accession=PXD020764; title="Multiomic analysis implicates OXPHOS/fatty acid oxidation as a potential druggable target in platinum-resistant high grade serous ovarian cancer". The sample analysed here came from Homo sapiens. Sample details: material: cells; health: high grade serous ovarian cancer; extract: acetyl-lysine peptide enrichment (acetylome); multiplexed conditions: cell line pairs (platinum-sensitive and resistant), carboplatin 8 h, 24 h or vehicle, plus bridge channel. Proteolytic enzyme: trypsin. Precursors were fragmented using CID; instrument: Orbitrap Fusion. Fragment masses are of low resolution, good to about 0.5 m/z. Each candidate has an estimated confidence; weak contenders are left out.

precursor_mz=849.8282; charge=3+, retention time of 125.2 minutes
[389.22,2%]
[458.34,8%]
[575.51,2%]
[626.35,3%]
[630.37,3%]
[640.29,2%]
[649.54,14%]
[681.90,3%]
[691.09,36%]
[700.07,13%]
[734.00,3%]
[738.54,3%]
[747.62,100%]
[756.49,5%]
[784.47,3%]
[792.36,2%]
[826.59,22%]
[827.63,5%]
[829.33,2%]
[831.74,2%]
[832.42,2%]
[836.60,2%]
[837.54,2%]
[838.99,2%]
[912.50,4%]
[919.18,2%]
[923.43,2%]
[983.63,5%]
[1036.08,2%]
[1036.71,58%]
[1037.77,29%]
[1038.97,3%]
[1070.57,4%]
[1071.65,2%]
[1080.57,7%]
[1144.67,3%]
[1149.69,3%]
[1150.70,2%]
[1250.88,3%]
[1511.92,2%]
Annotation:
389.22 → y3
630.37 → y5
826.59 → y7
1036.71 → y9
1149.69 → y10
575.51 → y10++
1250.88 → y11
458.34 → b2
626.35 → b4
784.47 → b6
912.50 → b7
983.63 → b8
1070.57 → b9
649.54 → b11++
700.07 → b12++
1511.92 → b13
691.09 → b12-H2O++
747.62 → b13-H2O++
827.63 → y7 isotope
1037.77 → y9 isotope
1071.65 → b9 isotope
Possible peptides:
- (tmt)-EVPASAQASGK(ac)TLPIPVQITLR: very high, 99%
Theoretical neutral mass: 2546.4635 Da; Bonds covered: 12 of 21; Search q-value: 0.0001; Neutral mass: 2546.463 Da